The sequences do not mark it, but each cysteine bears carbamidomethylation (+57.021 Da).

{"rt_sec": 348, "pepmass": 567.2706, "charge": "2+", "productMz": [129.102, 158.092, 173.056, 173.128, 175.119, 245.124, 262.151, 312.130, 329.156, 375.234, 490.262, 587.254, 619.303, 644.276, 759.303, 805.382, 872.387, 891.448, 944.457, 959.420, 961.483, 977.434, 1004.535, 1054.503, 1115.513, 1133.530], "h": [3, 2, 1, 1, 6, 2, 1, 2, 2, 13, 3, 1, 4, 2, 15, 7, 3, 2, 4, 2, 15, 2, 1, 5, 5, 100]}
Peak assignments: y1 = 175.119; y2 = 262.151; y3 = 375.234; y4 = 490.262; y5 = 619.303; y6 = 805.382; y7 = 961.483; b2 = 173.056; b3 = 329.156; b5 = 644.276; b6 = 759.303; b7 = 872.387; b8 = 959.420; y1-NH3 = 158.092; y2-NH3 = 245.124; y7-NH3 = 944.457; b3-NH3 = 312.130; parent = 1133.530; DRWE internal = 587.254
Putative IDs:
* GDRWEDLSR [99%]
Modifications: none
Chemical formula: C47H72N16O17
Mass error: +0.5 ppm
Share of listed intensity explained: 91%
Cleavages seen: 7 of 8
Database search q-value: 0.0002
Observed mass: 1132.527 Da

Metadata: Recorded for this sample: material: cells. Digest: trypsin. Note that the instrument was Orbitrap Fusion Lumos.